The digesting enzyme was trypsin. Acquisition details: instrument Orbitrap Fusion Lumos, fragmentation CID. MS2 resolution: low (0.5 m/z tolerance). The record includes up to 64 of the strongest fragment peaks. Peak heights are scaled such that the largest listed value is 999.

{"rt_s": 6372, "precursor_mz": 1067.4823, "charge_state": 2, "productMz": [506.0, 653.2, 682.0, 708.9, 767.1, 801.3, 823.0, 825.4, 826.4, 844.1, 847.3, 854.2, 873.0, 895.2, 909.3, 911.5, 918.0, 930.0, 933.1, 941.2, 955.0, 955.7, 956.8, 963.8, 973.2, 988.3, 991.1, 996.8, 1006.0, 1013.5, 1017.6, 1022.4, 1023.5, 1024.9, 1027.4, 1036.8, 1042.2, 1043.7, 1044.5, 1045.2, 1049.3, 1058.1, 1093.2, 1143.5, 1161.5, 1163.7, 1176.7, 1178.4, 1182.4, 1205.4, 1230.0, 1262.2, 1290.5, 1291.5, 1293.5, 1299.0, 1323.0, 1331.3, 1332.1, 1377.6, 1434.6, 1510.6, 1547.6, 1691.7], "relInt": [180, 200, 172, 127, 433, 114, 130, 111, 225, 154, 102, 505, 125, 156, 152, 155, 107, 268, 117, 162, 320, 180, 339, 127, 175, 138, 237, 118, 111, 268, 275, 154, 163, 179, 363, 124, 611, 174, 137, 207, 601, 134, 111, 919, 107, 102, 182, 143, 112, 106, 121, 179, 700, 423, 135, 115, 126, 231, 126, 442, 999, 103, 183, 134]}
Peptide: VC(nem)DGSLGSFTSTSNFMSIR [high]
Mods: N-ethylmaleimide on C2 | Theoretical neutral mass: 2132.9507 Da | Precursor error: -0.3 ppm | Explained intensity: 47% | Taxon: Mus musculus | Measured neutral mass: 2132.950 Da | Order not shown by the fragments: V1-D3, G4-S5, M16-R19
What each peak is:
506.0  y4+
653.2  y5+
682.0  b6-H2O+
767.1  y6+
844.1  b8+
854.2  y7+
955.0  y8+
973.2  b9-H2O+
991.1  b9+
1042.2  y9+
1143.5  y10+
1161.5  b11-H2O+
1290.5  y11+
1291.5  y11+ isotope
1377.6  y12+
1434.6  y13+
1547.6  y14+
1691.7  y16+